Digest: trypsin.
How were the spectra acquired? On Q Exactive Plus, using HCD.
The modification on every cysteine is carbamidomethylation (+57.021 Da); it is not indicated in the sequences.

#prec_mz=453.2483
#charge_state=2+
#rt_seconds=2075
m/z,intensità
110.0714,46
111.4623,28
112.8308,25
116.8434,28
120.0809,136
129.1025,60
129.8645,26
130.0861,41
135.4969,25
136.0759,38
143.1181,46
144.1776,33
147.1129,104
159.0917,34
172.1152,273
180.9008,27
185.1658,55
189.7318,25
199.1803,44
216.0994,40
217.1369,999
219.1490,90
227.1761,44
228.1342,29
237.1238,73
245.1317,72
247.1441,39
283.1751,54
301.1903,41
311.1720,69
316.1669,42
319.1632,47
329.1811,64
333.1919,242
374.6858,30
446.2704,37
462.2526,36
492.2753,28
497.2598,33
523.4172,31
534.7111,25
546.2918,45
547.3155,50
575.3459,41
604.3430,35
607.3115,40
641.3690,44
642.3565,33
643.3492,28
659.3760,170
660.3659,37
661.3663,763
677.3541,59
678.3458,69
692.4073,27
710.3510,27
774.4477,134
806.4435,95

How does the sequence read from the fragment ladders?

Precursor m/z 453.2483, charge 2+, neutral mass 904.482 Da.

Stepping through the y ions from the C-terminus, beginning from water plus a proton (19.018):
y1 147.1129: +128.0951 = K
y2 333.1919: +186.0790 = W
y3 446.2704: +113.0785 = L/I
y4 547.3155: +101.0451 = T
y5 604.3430: +57.0275 = G
y6 661.3663: +57.0233 = G
y7 774.4477: +113.0814 = L/I
From the last y ion to the whole peptide (MH+): 131.04 = M

The matching peptide is MIGGTIWK; 904.484 Da is its calculated mass. Caveat: nothing in these steps tells L from I.

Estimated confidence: secure, 99%
Explained peaks: 147.1129 (y1), 333.1919 (y2), 446.2704 (y3), 547.3155 (y4), 604.3430 (y5), 661.3663 (y6), 774.4477 (y7), 245.1317 (b2), 129.1025 (y1-H2O), 130.0861 (y1-NH3), 316.1669 (y2-NH3), 643.3492 (y6-H2O), 217.1369 (a2), 216.0994 (int. GGT), 228.1342 (int. IGG), 329.1811 (int. IGGT), 159.0917 (W immonium)